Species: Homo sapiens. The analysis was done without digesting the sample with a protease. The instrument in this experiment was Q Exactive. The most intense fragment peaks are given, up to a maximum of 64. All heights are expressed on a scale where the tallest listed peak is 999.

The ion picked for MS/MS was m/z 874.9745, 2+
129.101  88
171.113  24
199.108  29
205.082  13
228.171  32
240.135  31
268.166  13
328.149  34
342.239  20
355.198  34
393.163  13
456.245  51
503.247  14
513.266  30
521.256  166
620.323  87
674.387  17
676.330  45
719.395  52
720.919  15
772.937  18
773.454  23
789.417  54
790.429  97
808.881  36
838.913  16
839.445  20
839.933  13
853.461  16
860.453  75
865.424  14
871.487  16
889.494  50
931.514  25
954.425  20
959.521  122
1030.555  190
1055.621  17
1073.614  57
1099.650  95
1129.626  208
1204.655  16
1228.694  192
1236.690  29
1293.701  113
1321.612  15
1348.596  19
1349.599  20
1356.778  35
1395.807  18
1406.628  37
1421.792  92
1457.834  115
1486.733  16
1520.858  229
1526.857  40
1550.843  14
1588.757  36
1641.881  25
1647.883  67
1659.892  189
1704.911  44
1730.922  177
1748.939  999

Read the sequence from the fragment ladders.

The precursor m/z of 874.9745 at charge 2+ translates to a neutral mass of 1747.934 Da.

Take water plus a proton (19.018) as the start and read the y series from the C-terminus:
y 205.082: +186.064 = tentatively W, or A + D, or E + G, order unknown
y 393.163: +188.081 = tentatively G + M, or S + T, order unknown
y 521.256: +128.093 = K
y 620.323: +99.067 = V
y 719.395: +99.072 = V
y 790.429: +71.034 = A
y 889.494: +99.065 = V
y 1073.614: +184.120 = tentatively A + L/I, order unknown
y 1236.690: +163.076 = Y
y 1293.701: +57.011 = G
y 1421.792: +128.091 = K
y 1550.843: +129.051 = E
y 1647.883: +97.040 = P
Intact peptide (MH+) less the final y ion: 101.06 = T

b ladder (N-terminus first), start = proton (1.007):
b2 199.108: +198.101 = tentatively P + T, order unknown
b3 328.149: +129.041 = E
b4 456.245: +128.096 = K
b5 513.266: +57.021 = G
b6 676.330: +163.064 = Y
b7 789.417: +113.087 = L/I
b8 860.453: +71.036 = A
b9 959.521: +99.068 = V
b10 1030.555: +71.034 = A
b11 1129.626: +99.071 = V
b12 1228.694: +99.068 = V
b13 1356.778: +128.084 = K
b14 1457.834: +101.056 = T
b16 1659.892: +202.058 = tentatively A + M, or C + V, or D + S, order unknown
Subtract the last b ion from the whole peptide (MH+, less water): 71.04 = A

Across the two ladders, b 1457.834 to the complement of y 205.082: 87.03 = S
Across the two ladders, b 1659.892 to the complement of y 205.082: 115.02 = D

Match = TPEKGYLAVAVVKTSDA, mass (calc.) = 1747.936 Da. Telling L from I takes more than these masses.

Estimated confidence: very strong
Annotated peaks: 205.082 = y2; 393.163 = y4; 521.256 = y5; 620.323 = y6; 719.395 = y7; 790.429 = y8; 889.494 = y9; 1073.614 = y11; 1236.690 = y12; 1293.701 = y13; 1421.792 = y14; 1550.843 = y15; 1647.883 = y16; 199.108 = b2; 328.149 = b3; 456.245 = b4; 513.266 = b5; 676.330 = b6; 789.417 = b7; 860.453 = b8; 959.521 = b9; 1030.555 = b10; 1129.626 = b11; 1228.694 = b12; 1356.778 = b13; 1457.834 = b14; 772.937 = b15 2+; 1659.892 = b16; 503.247 = y5-H2O; 871.487 = y9-H2O; 1055.621 = y11-H2O; 1526.857 = b15-H2O; 1641.881 = b16-H2O; 171.113 = a2; 1748.939 = p; 228.171 = int(VK); 355.198 = int(PEK)